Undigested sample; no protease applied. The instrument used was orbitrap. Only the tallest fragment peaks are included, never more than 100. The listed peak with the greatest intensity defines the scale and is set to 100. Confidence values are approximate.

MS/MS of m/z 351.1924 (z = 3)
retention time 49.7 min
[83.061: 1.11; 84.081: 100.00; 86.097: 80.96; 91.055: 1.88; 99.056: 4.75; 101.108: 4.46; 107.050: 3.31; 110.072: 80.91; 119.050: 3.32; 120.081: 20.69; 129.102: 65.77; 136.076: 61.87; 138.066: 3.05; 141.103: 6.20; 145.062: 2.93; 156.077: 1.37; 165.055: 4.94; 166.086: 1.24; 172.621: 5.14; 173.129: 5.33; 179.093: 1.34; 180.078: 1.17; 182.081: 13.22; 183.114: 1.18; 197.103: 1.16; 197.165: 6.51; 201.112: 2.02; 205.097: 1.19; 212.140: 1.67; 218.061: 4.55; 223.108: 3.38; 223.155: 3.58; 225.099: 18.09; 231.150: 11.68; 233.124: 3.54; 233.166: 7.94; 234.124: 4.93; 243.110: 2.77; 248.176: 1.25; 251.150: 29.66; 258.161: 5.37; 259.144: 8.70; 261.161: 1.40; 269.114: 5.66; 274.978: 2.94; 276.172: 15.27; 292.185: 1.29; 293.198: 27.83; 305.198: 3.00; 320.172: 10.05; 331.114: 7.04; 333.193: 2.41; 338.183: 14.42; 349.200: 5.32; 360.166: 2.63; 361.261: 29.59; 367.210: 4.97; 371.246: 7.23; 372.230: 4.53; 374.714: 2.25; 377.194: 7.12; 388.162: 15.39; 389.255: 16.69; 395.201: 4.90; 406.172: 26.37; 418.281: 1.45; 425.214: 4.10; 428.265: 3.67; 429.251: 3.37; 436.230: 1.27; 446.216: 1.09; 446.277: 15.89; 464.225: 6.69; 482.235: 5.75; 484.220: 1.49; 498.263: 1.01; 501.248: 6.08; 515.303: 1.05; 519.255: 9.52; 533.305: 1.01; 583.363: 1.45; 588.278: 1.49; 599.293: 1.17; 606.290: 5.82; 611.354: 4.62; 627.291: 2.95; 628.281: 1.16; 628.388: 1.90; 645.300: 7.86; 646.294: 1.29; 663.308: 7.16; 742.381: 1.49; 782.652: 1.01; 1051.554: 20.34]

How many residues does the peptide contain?
9 residues.

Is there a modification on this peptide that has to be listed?
Modifications to report: none.

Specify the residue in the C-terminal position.
Tyrosine (Y).

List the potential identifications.
KFIGSLHSY (0.99)

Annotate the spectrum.
84.081 is imm K-NH3 | 86.097 is imm L/I | 101.108 is a1 | 110.072 is imm H | 120.081 is imm F | 136.076 is imm Y | 145.062 is internal-GS | 182.081 is y1 | 197.103 is internal-HS-CO | 223.155 is internal-LH-CO | 225.099 is internal-HS | 233.166 is internal-FI-CO | 248.176 is a2 | 251.150 is internal-LH | 258.161 is b2-H2O | 259.144 is b2-NH3 | 261.161 is internal-FI | 269.114 is y2 | 276.172 is b2 | 320.172 is internal-SLH-H2O | 338.183 is internal-SLH | 361.261 is a3 | 371.246 is b3-H2O | 372.230 is b3-NH3 | 388.162 is y3-H2O | 389.255 is b3 | 395.201 is internal-GSLH | 406.172 is y3 | 418.281 is a4 | 425.214 is internal-SLHS | 428.265 is b4-H2O | 429.251 is b4-NH3 | 446.277 is b4 | 501.248 is y4-H2O | 515.303 is b5-H2O | 519.255 is y4 | 533.305 is b5 | 588.278 is y5-H2O | 606.290 is y5 | 628.388 is b6-H2O | 645.300 is y6-H2O | 663.308 is y6 | 1051.554 is prec

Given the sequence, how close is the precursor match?
That is an error of +5.3 ppm, since the calculated m/z is 351.1906.